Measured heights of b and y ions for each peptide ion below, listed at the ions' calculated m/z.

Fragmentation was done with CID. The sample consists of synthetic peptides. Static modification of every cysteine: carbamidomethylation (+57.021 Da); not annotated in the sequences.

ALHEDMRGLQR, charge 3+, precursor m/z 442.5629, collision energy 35
* moz: 380.72; RelativeIntensity: 1000; ann: y6(2+)
* moz: 566.26; RelativeIntensity: 353; ann: b5
* moz: 571.28; RelativeIntensity: 205; ann: y9(2+)
* moz: 502.75; RelativeIntensity: 99; ann: y8(2+)
* moz: 322.19; RelativeIntensity: 37; ann: b3
* moz: 427.20; RelativeIntensity: 13; ann: b7(2+)
* moz: 473.28; RelativeIntensity: 12; ann: y4
* moz: 185.13; RelativeIntensity: 11; ann: b2
* moz: 175.12; RelativeIntensity: 6; ann: y1
* moz: 451.23; RelativeIntensity: 6; ann: b4
* moz: 576.28; RelativeIntensity: 6; ann: b10(2+)
* moz: 627.82; RelativeIntensity: 4; ann: y10(2+)
* moz: 760.42; RelativeIntensity: 3; ann: y6
* moz: 226.12; RelativeIntensity: 3; ann: b4(2+)
* moz: 315.20; RelativeIntensity: 3; ann: y5(2+)
* moz: 512.26; RelativeIntensity: 3; ann: b9(2+)
* moz: 303.18; RelativeIntensity: 2; ann: y2
* moz: 416.26; RelativeIntensity: 2; ann: y3
* moz: 237.15; RelativeIntensity: 2; ann: y4(2+)
* moz: 455.71; RelativeIntensity: 2; ann: b8(2+)
* moz: 349.15; RelativeIntensity: 1; ann: b6(2+)
* moz: 697.30; RelativeIntensity: 1; ann: b6
* moz: 875.45; RelativeIntensity: 1; ann: y7
* moz: 629.38; RelativeIntensity: 1; ann: y5
* moz: 438.23; RelativeIntensity: 1; ann: y7(2+)
* moz: 152.09; RelativeIntensity: 1; ann: y2(2+)
* moz: 1023.50; RelativeIntensity: 1; ann: b9
* moz: 910.42; RelativeIntensity: 1; ann: b8

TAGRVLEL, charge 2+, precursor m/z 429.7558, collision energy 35
* moz: 364.21; RelativeIntensity: 1000; ann: b7(2+)
* moz: 727.41; RelativeIntensity: 855; ann: b7
* moz: 243.15; RelativeIntensity: 809; ann: b5(2+)
* moz: 686.42; RelativeIntensity: 722; ann: y6
* moz: 598.37; RelativeIntensity: 671; ann: b6
* moz: 261.14; RelativeIntensity: 411; ann: y2
* moz: 132.10; RelativeIntensity: 367; ann: y1
* moz: 374.23; RelativeIntensity: 289; ann: y3
* moz: 386.21; RelativeIntensity: 268; ann: b4
* moz: 173.09; RelativeIntensity: 231; ann: b2
* moz: 485.28; RelativeIntensity: 126; ann: b5
* moz: 473.30; RelativeIntensity: 70; ann: y4
* moz: 299.69; RelativeIntensity: 59; ann: b6(2+)
* moz: 315.20; RelativeIntensity: 40; ann: y5(2+)
* moz: 757.46; RelativeIntensity: 28; ann: y7
* moz: 629.40; RelativeIntensity: 24; ann: y5
* moz: 379.23; RelativeIntensity: 22; ann: y7(2+)
* moz: 230.11; RelativeIntensity: 19; ann: b3
* moz: 193.61; RelativeIntensity: 2; ann: b4(2+)

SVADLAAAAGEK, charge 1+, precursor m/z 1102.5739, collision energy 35
* moz: 730.41; RelativeIntensity: 1000; ann: y8
* moz: 546.29; RelativeIntensity: 575; ann: y6
* moz: 475.25; RelativeIntensity: 477; ann: y5
* moz: 404.21; RelativeIntensity: 365; ann: y4
* moz: 617.33; RelativeIntensity: 331; ann: y7
* moz: 916.47; RelativeIntensity: 321; ann: y10
* moz: 845.44; RelativeIntensity: 264; ann: y9
* moz: 699.37; RelativeIntensity: 245; ann: b8
* moz: 956.47; RelativeIntensity: 222; ann: b11
* moz: 770.40; RelativeIntensity: 189; ann: b9
* moz: 827.43; RelativeIntensity: 163; ann: b10
* moz: 628.33; RelativeIntensity: 160; ann: b7
* moz: 557.29; RelativeIntensity: 97; ann: b6
* moz: 333.18; RelativeIntensity: 35; ann: y3
* moz: 486.26; RelativeIntensity: 34; ann: b5
* moz: 1015.54; RelativeIntensity: 24; ann: y11
* moz: 373.17; RelativeIntensity: 4; ann: b4

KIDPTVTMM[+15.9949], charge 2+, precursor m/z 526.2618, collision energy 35
* moz: 398.14; RelativeIntensity: 1000; ann: y3
* moz: 654.38; RelativeIntensity: 975; ann: b6
* moz: 357.21; RelativeIntensity: 490; ann: b3
* moz: 695.31; RelativeIntensity: 482; ann: y6
* moz: 497.21; RelativeIntensity: 222; ann: y4
* moz: 755.43; RelativeIntensity: 209; ann: b7
* moz: 297.09; RelativeIntensity: 165; ann: y2
* moz: 886.47; RelativeIntensity: 92; ann: b8
* moz: 166.05; RelativeIntensity: 89; ann: y1
* moz: 810.34; RelativeIntensity: 56; ann: y7
* moz: 555.31; RelativeIntensity: 55; ann: b5
* moz: 242.19; RelativeIntensity: 49; ann: b2
* moz: 454.27; RelativeIntensity: 42; ann: b4
* moz: 278.16; RelativeIntensity: 32; ann: b5(2+)
* moz: 598.26; RelativeIntensity: 20; ann: y5
* moz: 378.22; RelativeIntensity: 8; ann: b7(2+)
* moz: 327.69; RelativeIntensity: 7; ann: b6(2+)
* moz: 923.42; RelativeIntensity: 2; ann: y8

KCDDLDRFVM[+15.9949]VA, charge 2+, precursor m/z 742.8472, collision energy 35
* moz: 698.32; RelativeIntensity: 1000; ann: b11(2+)
* moz: 648.79; RelativeIntensity: 762; ann: b10(2+)
* moz: 1149.54; RelativeIntensity: 226; ann: b9
* moz: 1356.59; RelativeIntensity: 224; ann: y11
* moz: 966.51; RelativeIntensity: 192; ann: y8
* moz: 519.19; RelativeIntensity: 131; ann: b4
* moz: 1196.56; RelativeIntensity: 115; ann: y10
* moz: 575.27; RelativeIntensity: 113; ann: b9(2+)
* moz: 1081.53; RelativeIntensity: 111; ann: y9
* moz: 853.42; RelativeIntensity: 69; ann: y7
* moz: 903.40; RelativeIntensity: 64; ann: b7
* moz: 1050.47; RelativeIntensity: 62; ann: b8
* moz: 404.16; RelativeIntensity: 54; ann: b3
* moz: 336.16; RelativeIntensity: 52; ann: y3
* moz: 632.27; RelativeIntensity: 50; ann: b5
* moz: 747.30; RelativeIntensity: 47; ann: b6
* moz: 678.80; RelativeIntensity: 31; ann: y11(2+)
* moz: 289.13; RelativeIntensity: 25; ann: b2
* moz: 525.74; RelativeIntensity: 21; ann: b8(2+)
* moz: 1296.57; RelativeIntensity: 19; ann: b10
* moz: 582.30; RelativeIntensity: 13; ann: y5
* moz: 435.23; RelativeIntensity: 12; ann: y4
* moz: 452.20; RelativeIntensity: 10; ann: b7(2+)
* moz: 541.27; RelativeIntensity: 8; ann: y9(2+)
* moz: 374.15; RelativeIntensity: 5; ann: b6(2+)
* moz: 427.22; RelativeIntensity: 2; ann: y7(2+)
* moz: 738.40; RelativeIntensity: 2; ann: y6

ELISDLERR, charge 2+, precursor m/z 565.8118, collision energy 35
* moz: 287.18; RelativeIntensity: 1000; ann: y4(2+)
* moz: 331.22; RelativeIntensity: 530; ann: y2
* moz: 888.49; RelativeIntensity: 475; ann: y7
* moz: 501.29; RelativeIntensity: 368; ann: y8(2+)
* moz: 444.75; RelativeIntensity: 280; ann: y7(2+)
* moz: 175.12; RelativeIntensity: 247; ann: y1
* moz: 671.36; RelativeIntensity: 214; ann: b6
* moz: 443.25; RelativeIntensity: 207; ann: b4
* moz: 243.13; RelativeIntensity: 180; ann: b2
* moz: 388.21; RelativeIntensity: 167; ann: y6(2+)
* moz: 956.50; RelativeIntensity: 159; ann: b8
* moz: 460.26; RelativeIntensity: 127; ann: y3
* moz: 775.41; RelativeIntensity: 124; ann: y6
* moz: 356.22; RelativeIntensity: 104; ann: b3
* moz: 344.69; RelativeIntensity: 92; ann: y5(2+)
* moz: 478.76; RelativeIntensity: 74; ann: b8(2+)
* moz: 688.37; RelativeIntensity: 55; ann: y5
* moz: 800.40; RelativeIntensity: 53; ann: b7
* moz: 1001.57; RelativeIntensity: 43; ann: y8
* moz: 573.35; RelativeIntensity: 40; ann: y4

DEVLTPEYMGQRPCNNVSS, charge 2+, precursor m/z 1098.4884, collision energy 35
* moz: 1638.70; RelativeIntensity: 1000; ann: y14
* moz: 1002.45; RelativeIntensity: 744; ann: b17(2+)
* moz: 819.85; RelativeIntensity: 601; ann: y14(2+)
* moz: 870.38; RelativeIntensity: 500; ann: y15(2+)
* moz: 1419.66; RelativeIntensity: 451; ann: b12
* moz: 1118.50; RelativeIntensity: 367; ann: y10
* moz: 1045.97; RelativeIntensity: 366; ann: b18(2+)
* moz: 777.32; RelativeIntensity: 326; ann: y7
* moz: 933.42; RelativeIntensity: 263; ann: y8
* moz: 926.92; RelativeIntensity: 244; ann: y16(2+)
* moz: 558.28; RelativeIntensity: 236; ann: b5
* moz: 1040.97; RelativeIntensity: 231; ann: y18(2+)
* moz: 1249.54; RelativeIntensity: 186; ann: y11
* moz: 1739.75; RelativeIntensity: 153; ann: y15
* moz: 976.45; RelativeIntensity: 146; ann: y17(2+)
* moz: 1412.60; RelativeIntensity: 141; ann: y12
* moz: 1078.48; RelativeIntensity: 140; ann: b9
* moz: 1061.48; RelativeIntensity: 128; ann: y9
* moz: 952.92; RelativeIntensity: 98; ann: b16(2+)
* moz: 947.44; RelativeIntensity: 83; ann: b8
* moz: 1263.56; RelativeIntensity: 81; ann: b11
* moz: 344.15; RelativeIntensity: 62; ann: b3
* moz: 457.23; RelativeIntensity: 61; ann: b4
* moz: 895.90; RelativeIntensity: 45; ann: b15(2+)
* moz: 784.37; RelativeIntensity: 37; ann: b7
* moz: 1135.50; RelativeIntensity: 30; ann: b10
* moz: 1541.65; RelativeIntensity: 29; ann: y13
* moz: 1676.74; RelativeIntensity: 27; ann: b14
* moz: 758.86; RelativeIntensity: 25; ann: b13(2+)
* moz: 1516.71; RelativeIntensity: 25; ann: b13
* moz: 1790.78; RelativeIntensity: 21; ann: b15
* moz: 655.33; RelativeIntensity: 20; ann: b6
* moz: 771.33; RelativeIntensity: 16; ann: y13(2+)
* moz: 1852.83; RelativeIntensity: 11; ann: y16
* moz: 838.87; RelativeIntensity: 11; ann: b14(2+)
* moz: 710.33; RelativeIntensity: 8; ann: b12(2+)
* moz: 680.27; RelativeIntensity: 8; ann: y6
* moz: 520.24; RelativeIntensity: 7; ann: y5
* moz: 531.24; RelativeIntensity: 7; ann: y9(2+)
* moz: 625.27; RelativeIntensity: 4; ann: y11(2+)
* moz: 1904.83; RelativeIntensity: 4; ann: b16
* moz: 1951.90; RelativeIntensity: 1; ann: y17

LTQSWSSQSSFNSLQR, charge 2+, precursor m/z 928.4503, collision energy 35
* moz: 1240.59; RelativeIntensity: 1000; ann: y11
* moz: 938.47; RelativeIntensity: 700; ann: y8
* moz: 1153.56; RelativeIntensity: 561; ann: y10
* moz: 851.44; RelativeIntensity: 494; ann: y7
* moz: 617.34; RelativeIntensity: 407; ann: y5
* moz: 764.40; RelativeIntensity: 374; ann: y6
* moz: 821.38; RelativeIntensity: 362; ann: y14(2+)
* moz: 503.29; RelativeIntensity: 272; ann: y4
* moz: 1066.53; RelativeIntensity: 248; ann: y9
* moz: 918.43; RelativeIntensity: 238; ann: b8
* moz: 1426.67; RelativeIntensity: 211; ann: y12
* moz: 1513.70; RelativeIntensity: 207; ann: y13
* moz: 1353.61; RelativeIntensity: 150; ann: b12
* moz: 1005.46; RelativeIntensity: 111; ann: b9
* moz: 1239.56; RelativeIntensity: 99; ann: b11
* moz: 616.31; RelativeIntensity: 97; ann: b5
* moz: 416.26; RelativeIntensity: 95; ann: y3
* moz: 303.18; RelativeIntensity: 91; ann: y2
* moz: 1681.78; RelativeIntensity: 84; ann: b15
* moz: 871.91; RelativeIntensity: 75; ann: y15(2+)
* moz: 1092.50; RelativeIntensity: 73; ann: b10
* moz: 703.34; RelativeIntensity: 72; ann: b6
* moz: 790.37; RelativeIntensity: 66; ann: b7
* moz: 1440.64; RelativeIntensity: 64; ann: b13
* moz: 1553.72; RelativeIntensity: 60; ann: b14
* moz: 757.36; RelativeIntensity: 55; ann: y13(2+)
* moz: 430.23; RelativeIntensity: 39; ann: b4
* moz: 713.84; RelativeIntensity: 36; ann: y12(2+)
* moz: 343.20; RelativeIntensity: 18; ann: b3
* moz: 620.80; RelativeIntensity: 13; ann: y11(2+)
* moz: 1641.76; RelativeIntensity: 9; ann: y14
* moz: 577.28; RelativeIntensity: 8; ann: y10(2+)

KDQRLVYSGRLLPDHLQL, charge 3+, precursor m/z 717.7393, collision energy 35
* moz: 946.53; RelativeIntensity: 1000; ann: b16(2+)
* moz: 1012.06; RelativeIntensity: 636; ann: y17(2+)
* moz: 821.46; RelativeIntensity: 535; ann: b14(2+)
* moz: 890.52; RelativeIntensity: 508; ann: y15(2+)
* moz: 889.99; RelativeIntensity: 411; ann: b15(2+)
* moz: 954.54; RelativeIntensity: 382; ann: y16(2+)
* moz: 1010.56; RelativeIntensity: 355; ann: b17(2+)
* moz: 658.88; RelativeIntensity: 173; ann: b11(2+)
* moz: 624.86; RelativeIntensity: 145; ann: y11(2+)
* moz: 625.33; RelativeIntensity: 145; ann: y5
* moz: 948.55; RelativeIntensity: 125; ann: y8
* moz: 903.50; RelativeIntensity: 106; ann: b7
* moz: 602.33; RelativeIntensity: 88; ann: b10(2+)
* moz: 510.30; RelativeIntensity: 81; ann: y4
* moz: 835.47; RelativeIntensity: 79; ann: y7
* moz: 581.34; RelativeIntensity: 73; ann: y10(2+)
* moz: 812.46; RelativeIntensity: 60; ann: y14(2+)
* moz: 260.16; RelativeIntensity: 59; ann: y2
* moz: 373.24; RelativeIntensity: 58; ann: y3
* moz: 740.44; RelativeIntensity: 58; ann: b6
* moz: 528.29; RelativeIntensity: 54; ann: b4
* moz: 641.37; RelativeIntensity: 54; ann: b5
* moz: 244.13; RelativeIntensity: 51; ann: b2
* moz: 452.26; RelativeIntensity: 47; ann: b7(2+)
* moz: 1047.56; RelativeIntensity: 43; ann: b9
* moz: 990.54; RelativeIntensity: 37; ann: b8
* moz: 1104.65; RelativeIntensity: 25; ann: y9
* moz: 372.19; RelativeIntensity: 24; ann: b3
* moz: 418.24; RelativeIntensity: 23; ann: y7(2+)
* moz: 722.38; RelativeIntensity: 23; ann: y6
* moz: 524.28; RelativeIntensity: 20; ann: b9(2+)
* moz: 1203.66; RelativeIntensity: 19; ann: b10
* moz: 552.83; RelativeIntensity: 14; ann: y9(2+)
* moz: 321.19; RelativeIntensity: 8; ann: b5(2+)
* moz: 1161.67; RelativeIntensity: 6; ann: y10
* moz: 313.17; RelativeIntensity: 5; ann: y5(2+)
* moz: 715.42; RelativeIntensity: 4; ann: b12(2+)
* moz: 1641.91; RelativeIntensity: 2; ann: b14
* moz: 264.65; RelativeIntensity: 1; ann: b4(2+)
* moz: 1623.92; RelativeIntensity: 1; ann: y14

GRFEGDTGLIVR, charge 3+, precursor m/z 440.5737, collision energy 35
* moz: 387.23; RelativeIntensity: 1000; ann: y7(2+)
* moz: 387.27; RelativeIntensity: 1000; ann: y3
* moz: 467.22; RelativeIntensity: 583; ann: b9(2+)
* moz: 274.13; RelativeIntensity: 420; ann: b5(2+)
* moz: 274.19; RelativeIntensity: 420; ann: y2
* moz: 382.17; RelativeIntensity: 233; ann: b7(2+)
* moz: 500.36; RelativeIntensity: 218; ann: y4
* moz: 557.38; RelativeIntensity: 201; ann: y5
* moz: 523.77; RelativeIntensity: 196; ann: b10(2+)
* moz: 329.72; RelativeIntensity: 135; ann: y6(2+)
* moz: 410.68; RelativeIntensity: 112; ann: b8(2+)
* moz: 279.19; RelativeIntensity: 88; ann: y5(2+)
* moz: 250.68; RelativeIntensity: 78; ann: y4(2+)
* moz: 573.30; RelativeIntensity: 67; ann: b11(2+)
* moz: 662.29; RelativeIntensity: 62; ann: b6
* moz: 194.14; RelativeIntensity: 61; ann: y3(2+)
* moz: 175.12; RelativeIntensity: 51; ann: y1
* moz: 763.34; RelativeIntensity: 50; ann: b7
* moz: 820.36; RelativeIntensity: 49; ann: b8
* moz: 490.24; RelativeIntensity: 47; ann: b4
* moz: 331.65; RelativeIntensity: 38; ann: b6(2+)
* moz: 547.26; RelativeIntensity: 33; ann: b5
* moz: 933.44; RelativeIntensity: 26; ann: b9
* moz: 658.42; RelativeIntensity: 23; ann: y6
* moz: 361.20; RelativeIntensity: 16; ann: b3
* moz: 415.74; RelativeIntensity: 14; ann: y8(2+)
* moz: 214.13; RelativeIntensity: 11; ann: b2
* moz: 245.62; RelativeIntensity: 6; ann: b4(2+)
* moz: 631.85; RelativeIntensity: 4; ann: y11(2+)
* moz: 480.26; RelativeIntensity: 2; ann: y9(2+)
* moz: 773.45; RelativeIntensity: 1; ann: y7
* moz: 181.10; RelativeIntensity: 1; ann: b3(2+)
* moz: 1046.53; RelativeIntensity: 1; ann: b10
* moz: 830.47; RelativeIntensity: 1; ann: y8

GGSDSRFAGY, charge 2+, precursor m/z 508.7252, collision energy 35
* moz: 778.35; RelativeIntensity: 1000; ann: b8
* moz: 239.10; RelativeIntensity: 614; ann: y2
* moz: 835.37; RelativeIntensity: 443; ann: b9
* moz: 182.08; RelativeIntensity: 304; ann: y1
* moz: 451.70; RelativeIntensity: 289; ann: y8(2+)
* moz: 707.31; RelativeIntensity: 223; ann: b7
* moz: 418.19; RelativeIntensity: 222; ann: b9(2+)
* moz: 700.34; RelativeIntensity: 219; ann: y6
* moz: 560.24; RelativeIntensity: 176; ann: b6
* moz: 457.21; RelativeIntensity: 141; ann: y4
* moz: 404.14; RelativeIntensity: 129; ann: b5
* moz: 310.14; RelativeIntensity: 103; ann: y3
* moz: 815.37; RelativeIntensity: 99; ann: y7
* moz: 613.31; RelativeIntensity: 91; ann: y5
* moz: 317.11; RelativeIntensity: 90; ann: b4
* moz: 480.21; RelativeIntensity: 47; ann: y9(2+)
* moz: 902.40; RelativeIntensity: 32; ann: y8
* moz: 389.68; RelativeIntensity: 31; ann: b8(2+)
* moz: 202.08; RelativeIntensity: 28; ann: b3
* moz: 408.19; RelativeIntensity: 16; ann: y7(2+)
* moz: 354.16; RelativeIntensity: 3; ann: b7(2+)

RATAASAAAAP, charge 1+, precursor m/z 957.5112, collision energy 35
* moz: 842.45; RelativeIntensity: 1000; ann: b10
* moz: 771.41; RelativeIntensity: 327; ann: b9
* moz: 700.37; RelativeIntensity: 130; ann: b8
* moz: 629.33; RelativeIntensity: 123; ann: y8
* moz: 629.34; RelativeIntensity: 123; ann: b7
* moz: 558.29; RelativeIntensity: 55; ann: y7
* moz: 558.30; RelativeIntensity: 55; ann: b6
* moz: 471.27; RelativeIntensity: 43; ann: b5
* moz: 329.18; RelativeIntensity: 16; ann: y4
* moz: 329.19; RelativeIntensity: 16; ann: b3
* moz: 400.22; RelativeIntensity: 16; ann: y5
* moz: 400.23; RelativeIntensity: 16; ann: b4
* moz: 487.25; RelativeIntensity: 7; ann: y6
* moz: 801.41; RelativeIntensity: 5; ann: y10

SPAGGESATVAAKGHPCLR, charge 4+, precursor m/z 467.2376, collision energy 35
* moz: 561.29; RelativeIntensity: 1000; ann: y17(3+)
* moz: 537.61; RelativeIntensity: 629; ann: y16(3+)
* moz: 586.25; RelativeIntensity: 545; ann: b7
* moz: 273.15; RelativeIntensity: 375; ann: y4(2+)
* moz: 505.27; RelativeIntensity: 345; ann: y9(2+)
* moz: 554.81; RelativeIntensity: 299; ann: y10(2+)
* moz: 518.60; RelativeIntensity: 251; ann: y15(3+)
* moz: 441.22; RelativeIntensity: 158; ann: b15(3+)
* moz: 605.33; RelativeIntensity: 151; ann: y11(2+)
* moz: 403.89; RelativeIntensity: 137; ann: y11(3+)
* moz: 185.09; RelativeIntensity: 133; ann: b2
* moz: 545.29; RelativeIntensity: 130; ann: y4
* moz: 370.17; RelativeIntensity: 129; ann: b5
* moz: 370.19; RelativeIntensity: 129; ann: y6(2+)
* moz: 370.21; RelativeIntensity: 129; ann: y10(3+)
* moz: 684.36; RelativeIntensity: 116; ann: y13(2+)
* moz: 661.33; RelativeIntensity: 92; ann: b15(2+)
* moz: 256.13; RelativeIntensity: 79; ann: b3
* moz: 640.85; RelativeIntensity: 72; ann: y12(2+)
* moz: 564.29; RelativeIntensity: 67; ann: b13(2+)
* moz: 564.61; RelativeIntensity: 67; ann: b18(3+)
* moz: 499.21; RelativeIntensity: 62; ann: b6
* moz: 499.59; RelativeIntensity: 62; ann: y14(3+)
* moz: 448.23; RelativeIntensity: 60; ann: y3
* moz: 313.15; RelativeIntensity: 58; ann: b4
* moz: 313.50; RelativeIntensity: 58; ann: y8(3+)
* moz: 777.40; RelativeIntensity: 49; ann: y15(2+)
* moz: 758.33; RelativeIntensity: 48; ann: b9
* moz: 434.23; RelativeIntensity: 43; ann: y7(2+)
* moz: 657.28; RelativeIntensity: 37; ann: b8
* moz: 456.58; RelativeIntensity: 35; ann: y13(3+)
* moz: 526.92; RelativeIntensity: 35; ann: b17(3+)
* moz: 288.20; RelativeIntensity: 31; ann: y2
* moz: 805.91; RelativeIntensity: 30; ann: y16(2+)
* moz: 175.12; RelativeIntensity: 25; ann: y1
* moz: 592.80; RelativeIntensity: 23; ann: b14(2+)
* moz: 739.37; RelativeIntensity: 21; ann: y6
* moz: 341.68; RelativeIntensity: 18; ann: y5(2+)
* moz: 682.35; RelativeIntensity: 18; ann: y5
* moz: 857.40; RelativeIntensity: 10; ann: b10
* moz: 709.85; RelativeIntensity: 8; ann: b16(2+)
* moz: 247.13; RelativeIntensity: 5; ann: y6(3+)
* moz: 928.44; RelativeIntensity: 4; ann: b11
* moz: 938.50; RelativeIntensity: 4; ann: y8
* moz: 289.83; RelativeIntensity: 2; ann: y7(3+)
* moz: 889.95; RelativeIntensity: 2; ann: y18(2+)